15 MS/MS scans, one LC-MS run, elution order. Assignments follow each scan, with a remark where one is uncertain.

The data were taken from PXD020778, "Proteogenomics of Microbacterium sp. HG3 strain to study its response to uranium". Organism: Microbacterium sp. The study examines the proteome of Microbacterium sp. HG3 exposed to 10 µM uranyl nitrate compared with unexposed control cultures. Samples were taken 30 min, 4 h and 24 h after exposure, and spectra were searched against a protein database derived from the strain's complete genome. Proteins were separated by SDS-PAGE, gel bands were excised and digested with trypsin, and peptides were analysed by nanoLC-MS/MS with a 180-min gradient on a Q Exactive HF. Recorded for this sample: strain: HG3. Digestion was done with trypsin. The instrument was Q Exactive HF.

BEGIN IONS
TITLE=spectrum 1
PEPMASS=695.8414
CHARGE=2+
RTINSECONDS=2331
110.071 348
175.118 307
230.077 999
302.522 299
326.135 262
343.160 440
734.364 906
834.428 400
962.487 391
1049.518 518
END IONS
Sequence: NDLSQVC(cam)AAGSIR
Match confidence: very likely, 90%
Elemental formula: C55H95N19O21S; Precursor error: +0.9 ppm; Precursor neutral mass: 1389.668 Da
Matched peaks:
175.118 → y1
230.077 → b2
326.135 → b3-NH3
343.160 → b3
734.364 → y7

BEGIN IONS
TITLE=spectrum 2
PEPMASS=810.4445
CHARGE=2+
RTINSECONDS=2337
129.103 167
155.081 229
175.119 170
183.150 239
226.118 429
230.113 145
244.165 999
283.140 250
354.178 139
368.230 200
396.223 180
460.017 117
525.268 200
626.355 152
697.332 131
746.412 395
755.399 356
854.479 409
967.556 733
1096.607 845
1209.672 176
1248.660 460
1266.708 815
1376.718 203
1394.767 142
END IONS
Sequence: GAPGAGLELVERPEPK
Match confidence: near certain, 99%
Elemental formula: C71H118N20O23; Precursor error: +4.1 ppm; Precursor neutral mass: 1618.874 Da
Matched peaks:
129.103 → y1-H2O
155.081 → internal-PG
226.118 → b3
244.165 → y2
283.140 → b4
354.178 → b5
396.223 → internal-PGAGL
525.268 → internal-PGAGLE
626.355 → y5
746.412 → y14++
755.399 → y6
854.479 → y7
967.556 → y8
1096.607 → y9
1209.672 → y10
1266.708 → y11
1376.718 → b14
1394.767 → y13

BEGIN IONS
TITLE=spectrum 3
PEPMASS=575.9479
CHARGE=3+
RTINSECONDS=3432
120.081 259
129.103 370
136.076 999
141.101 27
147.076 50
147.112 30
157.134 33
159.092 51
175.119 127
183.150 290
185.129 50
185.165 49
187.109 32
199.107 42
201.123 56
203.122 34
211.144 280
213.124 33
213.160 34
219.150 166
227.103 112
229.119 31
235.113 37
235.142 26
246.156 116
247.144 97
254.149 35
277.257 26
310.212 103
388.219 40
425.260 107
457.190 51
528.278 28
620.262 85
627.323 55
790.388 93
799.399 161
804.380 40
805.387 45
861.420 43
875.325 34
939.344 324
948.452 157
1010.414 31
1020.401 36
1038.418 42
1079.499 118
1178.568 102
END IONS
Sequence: SSYPLVMSAYSDHIR
Match confidence: near certain, 99%
Elemental formula: C76H116N20O24S; Precursor error: +1.5 ppm; Precursor neutral mass: 1724.822 Da
Matched peaks:
136.076 → imm. Y
147.076 → a2
175.119 → y1
310.212 → internal-PLV
425.260 → y3
627.323 → y5
790.388 → y6
861.420 → y7
948.452 → y8
1079.499 → y9
1178.568 → y10

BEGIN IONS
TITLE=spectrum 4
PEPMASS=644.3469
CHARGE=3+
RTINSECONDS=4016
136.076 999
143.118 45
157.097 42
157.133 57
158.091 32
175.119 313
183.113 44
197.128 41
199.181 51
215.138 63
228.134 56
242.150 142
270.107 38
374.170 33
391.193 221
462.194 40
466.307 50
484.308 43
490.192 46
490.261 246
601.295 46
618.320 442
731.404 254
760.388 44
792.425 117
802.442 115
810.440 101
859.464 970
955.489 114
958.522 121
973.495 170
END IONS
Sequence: ELKLPGDGYVGAIQVSER
Match confidence: near certain, 99%
Elemental formula: C85H139N23O28; Precursor error: +1.5 ppm; Precursor neutral mass: 1930.019 Da
Matched peaks:
136.076 → imm. Y
157.097 → internal-VG
158.091 → y1-NH3
175.119 → y1
215.138 → a2
228.134 → internal-QV
242.150 → internal-IQ
270.107 → internal-PGD
374.170 → y3-NH3
391.193 → y3
466.307 → b4-H2O
484.308 → b4
490.192 → internal-PGDGY
490.261 → y4
601.295 → y5-NH3
618.320 → y5
731.404 → y6
792.425 → b8-H2O
802.442 → y7
810.440 → b8
859.464 → y8
955.489 → b9-H2O
958.522 → y9
973.495 → b9

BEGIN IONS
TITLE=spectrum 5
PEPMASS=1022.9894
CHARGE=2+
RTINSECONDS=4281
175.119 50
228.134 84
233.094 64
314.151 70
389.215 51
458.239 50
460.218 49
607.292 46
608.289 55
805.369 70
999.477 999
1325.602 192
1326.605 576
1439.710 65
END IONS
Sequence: MTVQFLPNDPPGETDVER
Match confidence: very likely, 90%
Elemental formula: C88H137N23O31S; Precursor error: +3.5 ppm; Precursor neutral mass: 2043.964 Da
Matched peaks:
175.119 → y1
228.134 → internal-VQ
233.094 → b2
314.151 → b3-H2O
460.218 → b4
607.292 → b5
805.369 → y7
999.477 → y9
1325.602 → y12

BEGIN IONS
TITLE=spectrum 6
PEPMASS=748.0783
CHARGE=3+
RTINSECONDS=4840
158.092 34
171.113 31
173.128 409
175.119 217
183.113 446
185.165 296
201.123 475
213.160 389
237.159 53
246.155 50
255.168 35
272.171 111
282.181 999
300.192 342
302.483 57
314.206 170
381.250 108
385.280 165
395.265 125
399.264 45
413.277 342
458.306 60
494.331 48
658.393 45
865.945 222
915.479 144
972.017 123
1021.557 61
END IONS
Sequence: VTVIVPTFNERDNVAELVAR
Match confidence: very likely, 90%
Elemental formula: C99H164N28O31; Precursor error: +0.6 ppm; Precursor neutral mass: 2241.213 Da
Matched peaks:
158.092 → y1-NH3
171.113 → internal-VA
173.128 → a2
175.119 → y1
183.113 → b2-H2O
185.165 → internal-VI-CO
201.123 → b2
213.160 → internal-VI
246.155 → y2
282.181 → b3-H2O
300.192 → b3
314.206 → internal-TVI
385.280 → a4
395.265 → b4-H2O
413.277 → b4
458.306 → y4
494.331 → b5-H2O
658.393 → y6
865.945 → y15++
915.479 → y16++
972.017 → y17++
1021.557 → y18++

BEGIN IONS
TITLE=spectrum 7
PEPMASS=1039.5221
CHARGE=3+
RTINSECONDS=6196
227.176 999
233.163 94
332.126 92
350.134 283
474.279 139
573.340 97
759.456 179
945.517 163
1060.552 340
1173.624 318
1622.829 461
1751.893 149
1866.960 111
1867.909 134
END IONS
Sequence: ILFSDAQTM(ox)ILDEPTNHLDADSVVWLR isolated at M+1
Match confidence: toss-up, 55%
Could also be: ILFSDAETM(ox)ILDEPTNHLDADSVVWLR [long shot, 30%]
The fragments do not clearly separate these candidates.
Precursor neutral mass: 3115.544 Da (M+1 peak)
Matched peaks, taking the likeliest candidate:
227.176 → b2
332.126 → internal-FSD-H2O
350.134 → internal-FSD
474.279 → y3
573.340 → y4
759.456 → y6
945.517 → y8
1060.552 → y9
1173.624 → y10
1622.829 → y14
1751.893 → y15

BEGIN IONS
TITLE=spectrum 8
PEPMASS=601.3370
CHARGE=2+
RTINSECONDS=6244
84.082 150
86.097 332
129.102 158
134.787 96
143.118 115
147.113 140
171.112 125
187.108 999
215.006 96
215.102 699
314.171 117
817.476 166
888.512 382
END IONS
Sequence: DVVADVIETLK
Match confidence: very likely, 90%
Elemental formula: C53H92N12O19; Precursor error: -0.6 ppm; Precursor neutral mass: 1200.659 Da
Matched peaks:
84.082 → imm. K-NH3
86.097 → imm. L/I
129.102 → y1-H2O
143.118 → internal-VA-CO
147.113 → y1
171.112 → internal-VA
187.108 → a2
215.102 → b2
314.171 → b3
817.476 → y7
888.512 → y8

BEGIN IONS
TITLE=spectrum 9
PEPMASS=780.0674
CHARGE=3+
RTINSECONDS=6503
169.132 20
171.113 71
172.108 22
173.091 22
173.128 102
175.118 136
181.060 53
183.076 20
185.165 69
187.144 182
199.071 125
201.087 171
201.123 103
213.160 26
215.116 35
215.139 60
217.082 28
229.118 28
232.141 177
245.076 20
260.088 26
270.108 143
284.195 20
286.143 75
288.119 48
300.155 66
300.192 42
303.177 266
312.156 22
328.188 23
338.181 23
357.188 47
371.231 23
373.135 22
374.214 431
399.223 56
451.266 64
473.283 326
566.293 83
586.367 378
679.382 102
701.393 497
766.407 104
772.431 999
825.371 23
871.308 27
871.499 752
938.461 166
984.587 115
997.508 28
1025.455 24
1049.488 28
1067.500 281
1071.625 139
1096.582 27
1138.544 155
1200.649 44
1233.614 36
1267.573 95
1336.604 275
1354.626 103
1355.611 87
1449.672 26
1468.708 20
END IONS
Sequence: LTVHDLSGDEAESLVADLVAAGR
Match confidence: near certain, 99%
Elemental formula: C99H164N28O37; Precursor error: -0.4 ppm; Precursor neutral mass: 2337.180 Da
Matched peaks:
171.113 → internal-VA
173.091 → internal-EA-CO
173.128 → internal-TV-CO
175.118 → y1
183.076 → internal-EA-H2O
185.165 → internal-LV-CO
187.144 → a2
199.071 → internal-ES-H2O
201.087 → internal-EA
201.123 → internal-TV
213.160 → internal-LV
215.116 → y2-NH3
215.139 → b2
217.082 → internal-ES
229.118 → internal-DL
232.141 → y2
245.076 → internal-DE
260.088 → internal-SGD
270.108 → internal-AES-H2O
284.195 → internal-LVA
288.119 → internal-AES
300.155 → internal-ADL
300.192 → internal-SLV
303.177 → y3
328.188 → internal-DLV
338.181 → internal-TVH
357.188 → y4-NH3
371.231 → internal-SLVA
373.135 → internal-GDEA
374.214 → y4
399.223 → internal-LVAD
451.266 → b4
473.283 → y5
566.293 → b5
586.367 → y6
679.382 → b6
701.393 → y7
766.407 → b7
772.431 → y8
871.499 → y9
938.461 → b9
984.587 → y10
1049.488 → b10-H2O
1067.500 → b10
1071.625 → y11
1138.544 → b11
1200.649 → y12
1267.573 → b12
1336.604 → b13-H2O
1449.672 → b14-H2O

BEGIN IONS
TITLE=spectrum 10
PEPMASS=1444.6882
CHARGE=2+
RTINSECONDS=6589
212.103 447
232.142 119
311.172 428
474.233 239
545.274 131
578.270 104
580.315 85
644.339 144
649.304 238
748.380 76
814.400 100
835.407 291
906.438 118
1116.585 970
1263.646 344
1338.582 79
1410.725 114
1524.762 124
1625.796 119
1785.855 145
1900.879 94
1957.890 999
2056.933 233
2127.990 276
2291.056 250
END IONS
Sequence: TSVPNVYAVGDC(cam)TNFFPLASVASMQGR
Match confidence: near certain, 99%
Elemental formula: C126H194N34O40S2; Precursor error: -0.5 ppm; Precursor neutral mass: 2887.362 Da
Matched peaks:
212.103 → internal-PN
232.142 → y2
311.172 → internal-VPN
474.233 → internal-PNVY
545.274 → internal-PNVYA
578.270 → y5
580.315 → b6-H2O
644.339 → internal-PNVYAV
649.304 → y6
748.380 → y7
814.400 → b8-H2O
835.407 → y8
906.438 → y9
1116.585 → y11
1263.646 → y12
1410.725 → y13
1524.762 → y14
1625.796 → y15
1785.855 → y16
1900.879 → y17
1957.890 → y18
2056.933 → y19
2127.990 → y20
2291.056 → y21

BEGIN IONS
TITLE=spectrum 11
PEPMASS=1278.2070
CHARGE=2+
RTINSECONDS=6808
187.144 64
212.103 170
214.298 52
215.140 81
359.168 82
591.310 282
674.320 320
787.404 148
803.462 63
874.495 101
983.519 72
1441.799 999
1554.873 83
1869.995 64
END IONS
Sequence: TILPNFSLDIPAGQTIALVGTTGAGK
Match confidence: very likely, 90%
Elemental formula: C115H191N29O36; Precursor error: -0.5 ppm; Precursor neutral mass: 2554.399 Da
Matched peaks:
187.144 → a2
212.103 → internal-PN
215.140 → b2
359.168 → internal-PNF
591.310 → y7
803.462 → y9
874.495 → y10
983.519 → b9-H2O
1441.799 → y16
1554.873 → y17
1869.995 → y20

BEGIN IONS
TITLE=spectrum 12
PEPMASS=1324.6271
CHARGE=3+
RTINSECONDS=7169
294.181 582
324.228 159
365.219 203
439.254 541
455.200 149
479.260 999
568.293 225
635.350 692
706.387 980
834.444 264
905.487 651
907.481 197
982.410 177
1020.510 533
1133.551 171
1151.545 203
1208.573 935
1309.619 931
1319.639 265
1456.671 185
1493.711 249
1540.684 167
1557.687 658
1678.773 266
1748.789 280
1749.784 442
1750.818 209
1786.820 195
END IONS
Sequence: GYISFKPNPEWWGDAPLLDEVTM(ox)TGMDAQAGVNAFK
Match confidence: very likely, 90%
Elemental formula: C180H263N43O55S2; Precursor error: +1.2 ppm; Precursor neutral mass: 3970.859 Da
Matched peaks:
294.181 → y2
324.228 → internal-PLL
365.219 → y3
439.254 → internal-PLLD
479.260 → y4
568.293 → internal-PLLDE
635.350 → y6
706.387 → y7
834.444 → y8
905.487 → y9
1020.510 → y10
1133.551 → b10
1151.545 → y11
1208.573 → y12
1309.619 → y13
1319.639 → b11
1456.671 → y14
1493.711 → y15-CH4SO
1540.684 → y15-NH3
1557.687 → y15
1748.789 → b15
1749.784 → b15 M+1

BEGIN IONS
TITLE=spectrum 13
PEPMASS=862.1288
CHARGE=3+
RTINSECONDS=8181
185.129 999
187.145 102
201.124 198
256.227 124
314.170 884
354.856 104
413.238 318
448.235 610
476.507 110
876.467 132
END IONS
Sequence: AIEVVDLLDDDALRGLTVLDAMAR
Match confidence: toss-up, 60%
Precursor neutral mass: 2583.365 Da
Matched peaks:
185.129 → b2
201.124 → internal-TV
314.170 → b3
413.238 → b4
448.235 → y4
876.467 → y8

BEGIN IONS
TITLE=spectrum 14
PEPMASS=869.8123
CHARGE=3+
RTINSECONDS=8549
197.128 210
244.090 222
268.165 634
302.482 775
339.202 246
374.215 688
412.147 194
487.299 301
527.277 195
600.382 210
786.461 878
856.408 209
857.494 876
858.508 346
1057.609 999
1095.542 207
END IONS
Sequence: ALDQVAEEVSAPVAAVSIAWLLAQR
Match confidence: very likely, 90%
Elemental formula: C117H191N31O36; Precursor error: +3.2 ppm; Precursor neutral mass: 2606.415 Da
Matched peaks:
197.128 → internal-PV
244.090 → internal-DQ
268.165 → internal-APV
339.202 → internal-APVA
374.215 → y3
487.299 → y4
527.277 → b5
600.382 → y5
786.461 → y6
856.408 → b8
857.494 → y7
1057.609 → y9
1095.542 → b11-H2O

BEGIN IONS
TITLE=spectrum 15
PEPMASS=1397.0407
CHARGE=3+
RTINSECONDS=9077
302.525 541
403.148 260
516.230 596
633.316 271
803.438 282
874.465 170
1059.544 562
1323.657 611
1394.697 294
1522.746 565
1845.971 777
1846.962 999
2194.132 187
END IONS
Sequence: TDDAIIYTYTDEAPALATASFLPIIQAYTGQAGIEVETR
Match confidence: very likely, 90%
Elemental formula: C188H290N44O64; Precursor error: +5.1 ppm; Precursor neutral mass: 4188.100 Da
Matched peaks:
403.148 → b4
516.230 → b5
633.316 → y5
803.438 → y7
874.465 → y8
1059.544 → y10
1323.657 → y12
1394.697 → y13
1522.746 → y14
1845.971 → y17
1846.962 → y17 M+1